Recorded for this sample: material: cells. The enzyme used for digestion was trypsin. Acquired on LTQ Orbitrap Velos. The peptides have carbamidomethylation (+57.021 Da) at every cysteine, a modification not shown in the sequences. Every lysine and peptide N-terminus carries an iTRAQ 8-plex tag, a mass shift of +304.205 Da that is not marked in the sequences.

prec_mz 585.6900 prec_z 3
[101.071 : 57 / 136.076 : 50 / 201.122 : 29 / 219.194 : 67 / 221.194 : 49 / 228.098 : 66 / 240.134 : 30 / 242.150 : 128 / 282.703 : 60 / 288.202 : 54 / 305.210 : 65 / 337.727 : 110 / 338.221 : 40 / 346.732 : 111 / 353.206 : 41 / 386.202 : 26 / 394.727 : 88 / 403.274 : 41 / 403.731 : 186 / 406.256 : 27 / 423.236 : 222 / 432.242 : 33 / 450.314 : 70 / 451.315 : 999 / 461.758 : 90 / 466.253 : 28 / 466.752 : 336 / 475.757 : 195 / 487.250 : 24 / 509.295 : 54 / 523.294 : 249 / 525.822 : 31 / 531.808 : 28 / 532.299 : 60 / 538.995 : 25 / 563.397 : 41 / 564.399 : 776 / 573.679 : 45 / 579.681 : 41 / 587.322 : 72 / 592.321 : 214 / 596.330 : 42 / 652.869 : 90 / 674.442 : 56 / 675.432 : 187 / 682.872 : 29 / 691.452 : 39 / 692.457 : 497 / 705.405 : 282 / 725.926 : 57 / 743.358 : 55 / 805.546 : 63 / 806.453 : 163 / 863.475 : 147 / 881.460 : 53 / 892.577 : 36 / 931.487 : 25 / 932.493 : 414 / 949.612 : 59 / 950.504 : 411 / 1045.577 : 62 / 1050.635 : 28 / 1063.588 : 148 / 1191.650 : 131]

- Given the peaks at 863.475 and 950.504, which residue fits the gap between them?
  The difference is 87.029, which corresponds to serine (S), residue mass 87.032.

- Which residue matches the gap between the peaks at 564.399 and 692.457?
  The residue matching the gap of 128.058 is glutamine (Q), residue mass 128.059.

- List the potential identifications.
  TADITGSLQLK
Estimated probability: 0.99

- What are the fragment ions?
  101.071 immonium Q, 201.122 int(SL), 242.150 int(LQ), 282.703 y2++, 305.210 whole tag, 338.221 y3-NH3++, 346.732 y3++, 386.202 int(GSLQ), 403.274 y4++, 406.256 b1+, 451.315 y1+, 525.822 y7++, 564.399 y2+, 579.681 parent-H2O+++, 592.321 b3+, 674.442 y3-H2O+, 675.432 y3-NH3+, 692.457 y3+, 705.405 b4+, 805.546 y4+, 806.453 b5+, 863.475 b6+, 892.577 y5+, 932.493 b7-H2O+, 950.504 b7+, 1045.577 b8-H2O+, 1050.635 y7+, 1063.588 b8+, 1191.650 b9+